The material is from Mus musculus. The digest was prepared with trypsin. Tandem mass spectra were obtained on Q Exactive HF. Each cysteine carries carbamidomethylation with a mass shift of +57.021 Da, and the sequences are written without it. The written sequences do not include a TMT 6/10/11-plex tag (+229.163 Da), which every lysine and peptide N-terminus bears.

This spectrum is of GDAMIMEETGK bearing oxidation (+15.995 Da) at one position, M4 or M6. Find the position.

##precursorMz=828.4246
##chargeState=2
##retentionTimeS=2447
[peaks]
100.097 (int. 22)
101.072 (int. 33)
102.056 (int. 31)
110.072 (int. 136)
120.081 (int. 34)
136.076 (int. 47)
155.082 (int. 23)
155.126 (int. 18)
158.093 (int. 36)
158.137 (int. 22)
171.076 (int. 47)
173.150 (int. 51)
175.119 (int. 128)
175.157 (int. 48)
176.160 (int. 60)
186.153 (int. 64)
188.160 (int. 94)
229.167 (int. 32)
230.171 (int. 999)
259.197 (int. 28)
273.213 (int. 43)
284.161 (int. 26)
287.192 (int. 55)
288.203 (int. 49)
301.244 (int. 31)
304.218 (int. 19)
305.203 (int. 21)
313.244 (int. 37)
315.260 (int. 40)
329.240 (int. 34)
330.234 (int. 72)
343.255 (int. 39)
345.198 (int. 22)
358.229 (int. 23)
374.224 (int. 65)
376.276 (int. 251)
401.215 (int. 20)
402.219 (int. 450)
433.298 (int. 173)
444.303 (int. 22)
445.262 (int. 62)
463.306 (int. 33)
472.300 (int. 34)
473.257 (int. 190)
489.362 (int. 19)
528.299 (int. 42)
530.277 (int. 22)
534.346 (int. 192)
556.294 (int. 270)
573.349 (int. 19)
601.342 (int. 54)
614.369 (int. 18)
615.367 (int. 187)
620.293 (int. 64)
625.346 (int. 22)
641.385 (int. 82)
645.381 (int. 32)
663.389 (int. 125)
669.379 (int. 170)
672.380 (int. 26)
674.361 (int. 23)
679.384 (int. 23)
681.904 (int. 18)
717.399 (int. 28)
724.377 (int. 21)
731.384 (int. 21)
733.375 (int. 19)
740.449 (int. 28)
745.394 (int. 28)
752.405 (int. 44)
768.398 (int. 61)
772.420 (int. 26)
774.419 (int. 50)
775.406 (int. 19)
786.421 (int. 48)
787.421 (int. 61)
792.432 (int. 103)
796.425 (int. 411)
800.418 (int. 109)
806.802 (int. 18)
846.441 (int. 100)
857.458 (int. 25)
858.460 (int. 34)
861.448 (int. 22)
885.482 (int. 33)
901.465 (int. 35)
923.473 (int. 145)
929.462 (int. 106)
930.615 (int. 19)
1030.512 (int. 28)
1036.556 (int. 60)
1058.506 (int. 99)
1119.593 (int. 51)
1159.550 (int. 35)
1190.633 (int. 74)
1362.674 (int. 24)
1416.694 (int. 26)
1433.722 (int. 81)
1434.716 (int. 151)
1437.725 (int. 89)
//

GDAM(ox)IMEETGK, with M4 as the site. Fits M4, not M6: b4 at 620.293, y6 at 923.473 and y7 at 1036.556.

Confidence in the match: near certain
Assignments: {"102.056": "immonium E", "230.171": "tag ion", "259.197": "a1", "287.192": "b1", "374.224": "a2", "376.276": "y1", "402.219": "b2", "433.298": "y2", "445.262": "a3", "473.257": "b3", "534.346": "y3", "556.294": "b4-CH4SO", "620.293": "b4", "645.381": "y4-H2O", "663.389": "y4", "669.379": "b5-CH4SO", "733.375": "b5", "774.419": "y5-H2O", "775.406": "y5-NH3", "792.432": "y5", "796.425": "precursor-CH4SO^2", "800.418": "b6-CH4SO", "923.473": "y6", "929.462": "b7-CH4SO", "1036.556": "y7", "1058.506": "b8-CH4SO", "1119.593": "y8-CH4SO", "1159.550": "b9-CH4SO", "1190.633": "y9-CH4SO"}
Further peaks fit a co-eluting peptide: LEEAGGATSAQIEM(ox)NKK [z=3] - b2 472.300, b3 601.342, b4 672.380, b6 786.421, b7 857.458